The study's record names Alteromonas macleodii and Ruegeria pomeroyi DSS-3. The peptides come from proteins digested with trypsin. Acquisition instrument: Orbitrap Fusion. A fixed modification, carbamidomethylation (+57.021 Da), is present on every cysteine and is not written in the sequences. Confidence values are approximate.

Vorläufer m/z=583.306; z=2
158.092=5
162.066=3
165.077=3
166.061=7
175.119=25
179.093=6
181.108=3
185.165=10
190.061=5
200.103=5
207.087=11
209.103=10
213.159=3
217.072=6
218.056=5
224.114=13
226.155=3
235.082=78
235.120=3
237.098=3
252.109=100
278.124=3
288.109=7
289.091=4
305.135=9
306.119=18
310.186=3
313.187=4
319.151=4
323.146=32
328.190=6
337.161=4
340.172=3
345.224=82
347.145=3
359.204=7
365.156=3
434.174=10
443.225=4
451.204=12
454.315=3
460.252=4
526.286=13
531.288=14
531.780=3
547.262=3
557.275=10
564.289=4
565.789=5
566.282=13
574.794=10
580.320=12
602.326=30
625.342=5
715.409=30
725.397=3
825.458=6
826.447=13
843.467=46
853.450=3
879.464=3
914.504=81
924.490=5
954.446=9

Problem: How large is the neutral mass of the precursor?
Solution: 1164.597 Da, obtained as 2 × (m/z − 1.00728).

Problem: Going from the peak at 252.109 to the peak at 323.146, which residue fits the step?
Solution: The two peaks differ by 71.037; this matches alanine (A), residue mass 71.037.

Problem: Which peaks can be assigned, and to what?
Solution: y1+ +R 175.119 | y3+ +GI 345.224 | y4+ +D 460.252 | y5+ +A 531.288 | y6+ +A 602.326 | y7+ +L 715.409 | y8+ +Q 843.467 | y9+ +A 914.504 | y10++ +H 526.286 | b2+ +NH 252.109 | b3+ +A 323.146 | b4+ +Q 451.204 | b5+ +L 564.289 | y1-NH3+ 158.092 | y4-NH3+ 443.225 | y8-H2O+ 825.458 | y8-NH3+ 826.447 | b2-NH3+ 235.082 | b3-H2O+ 305.135 | b3-NH3+ 306.119 | b4-NH3+ 434.174 | b5-NH3+ 547.262 | a2+ 224.114 | p-NH3++ 574.794 | internal HA-CO 181.108 | internal AQ 200.103 | internal HA 209.103 | internal AQL 313.187 | internal HAQ 337.161

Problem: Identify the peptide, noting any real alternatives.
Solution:
#1 NHAQLAADGIR - 99%

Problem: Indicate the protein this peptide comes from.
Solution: Coenzyme A biosynthesis bifunctional protein CoaBC (coaBC, Q5LWD4, Ruegeria pomeroyi), residues 136 to 146.

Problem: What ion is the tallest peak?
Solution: The peak at m/z 252.109 is assigned to b2+, which represents the first 2 residues (NH), charge 1+.

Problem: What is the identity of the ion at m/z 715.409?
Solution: The peak at m/z 715.409 belongs to y7+, i.e. the last 7 residues (LAADGIR), charge 1+.